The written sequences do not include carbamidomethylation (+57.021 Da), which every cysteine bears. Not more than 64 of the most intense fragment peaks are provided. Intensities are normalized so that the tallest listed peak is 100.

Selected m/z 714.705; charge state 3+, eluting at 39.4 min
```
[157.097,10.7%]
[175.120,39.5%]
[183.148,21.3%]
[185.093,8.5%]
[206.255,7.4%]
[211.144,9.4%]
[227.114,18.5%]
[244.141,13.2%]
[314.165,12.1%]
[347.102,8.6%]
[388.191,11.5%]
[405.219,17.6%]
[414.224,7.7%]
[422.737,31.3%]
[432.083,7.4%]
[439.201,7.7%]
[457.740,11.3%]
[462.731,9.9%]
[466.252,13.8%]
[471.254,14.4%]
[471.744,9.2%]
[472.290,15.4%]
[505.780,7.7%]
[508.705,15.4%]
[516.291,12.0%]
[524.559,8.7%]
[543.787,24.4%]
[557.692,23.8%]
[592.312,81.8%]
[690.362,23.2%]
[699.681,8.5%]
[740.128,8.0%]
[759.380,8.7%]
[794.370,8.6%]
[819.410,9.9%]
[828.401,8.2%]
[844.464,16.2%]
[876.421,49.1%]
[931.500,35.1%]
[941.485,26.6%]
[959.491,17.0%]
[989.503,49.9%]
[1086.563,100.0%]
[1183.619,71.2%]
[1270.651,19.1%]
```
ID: SRGSKENLSPPLGECLLER, confident
Chemical formula: C89H152N28O31S
Bonds covered: 12 of 18
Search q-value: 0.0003
Protein match: Prothrombin (F2, P18292)
Order not shown by the fragments: S1-R2, G3-S4, E6-N7, C15-E18
Peak assignments: y1+ (175.120); y5+ (690.362); y6+ (819.410); y7+ (876.421); y8+ (989.503); y9+ (1086.563); y9++ (543.787); y10+ (1183.619); y10++ (592.312); y11+ (1270.651); b2+ (244.141); b4+ (388.191); b5+ (516.291); b7+ (759.380); b9+ (959.491); b2-NH3+ (227.114); b6-H2O++ (314.165); b9-H2O+ (941.485); b9-NH3++ (471.744); a9+ (931.500); int(SP-CO) (157.097); int(PL-CO) (183.148); int(SP) (185.093); int(PL) (211.144); int(GEC) (347.102)

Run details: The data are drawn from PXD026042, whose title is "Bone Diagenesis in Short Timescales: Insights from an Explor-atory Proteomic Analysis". Sample source (organism): Rattus rattus. Sample conditions: material: limb bone; extract: acid-insoluble guanidine hydrochloride extract. The protease here was trypsin. The spectra were recorded on Q Exactive HF.